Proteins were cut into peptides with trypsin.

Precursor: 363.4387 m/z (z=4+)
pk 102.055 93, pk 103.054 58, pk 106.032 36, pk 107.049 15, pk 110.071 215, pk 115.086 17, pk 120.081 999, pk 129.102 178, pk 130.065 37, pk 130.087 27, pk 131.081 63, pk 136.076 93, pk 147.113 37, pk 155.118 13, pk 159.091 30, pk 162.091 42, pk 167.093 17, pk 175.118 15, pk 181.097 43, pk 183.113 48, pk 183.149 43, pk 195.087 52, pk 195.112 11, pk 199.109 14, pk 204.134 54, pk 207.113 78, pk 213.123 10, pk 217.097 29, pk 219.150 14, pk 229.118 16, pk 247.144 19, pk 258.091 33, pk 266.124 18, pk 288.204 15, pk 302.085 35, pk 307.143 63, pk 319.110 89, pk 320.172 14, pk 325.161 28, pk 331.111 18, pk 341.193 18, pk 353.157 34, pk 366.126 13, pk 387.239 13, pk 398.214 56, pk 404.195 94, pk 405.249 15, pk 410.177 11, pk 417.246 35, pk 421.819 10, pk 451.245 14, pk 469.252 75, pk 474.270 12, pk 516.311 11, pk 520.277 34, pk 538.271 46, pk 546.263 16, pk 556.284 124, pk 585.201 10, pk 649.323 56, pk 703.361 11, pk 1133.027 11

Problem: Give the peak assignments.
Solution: 147.113 is y1; 204.134 is y2; 341.193 is y3; 398.214 is y4; 469.252 is y5; 556.284 is y6; 405.249 is b3; 520.277 is b4; 649.323 is b5; 325.161 is b5(2+); 129.102 is y1-H2O; 130.087 is y1-NH3; 538.271 is y6-H2O; 387.239 is b3-H2O; 167.093 is int GH-CO; 195.087 is int GH; 219.150 is int VF-CO; 229.118 is int ID; 247.144 is int VF; 266.124 is int AGH; 353.157 is int SAGH; 102.055 is Imm-E; 110.071 is Imm-H; 120.081 is Imm-F; 136.076 is Imm-Y

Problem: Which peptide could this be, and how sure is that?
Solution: KYIDEVFSAGHGK (prob. 0.99)

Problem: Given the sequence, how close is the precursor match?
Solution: A theoretical m/z of 363.4386 puts the error at +0.3 ppm.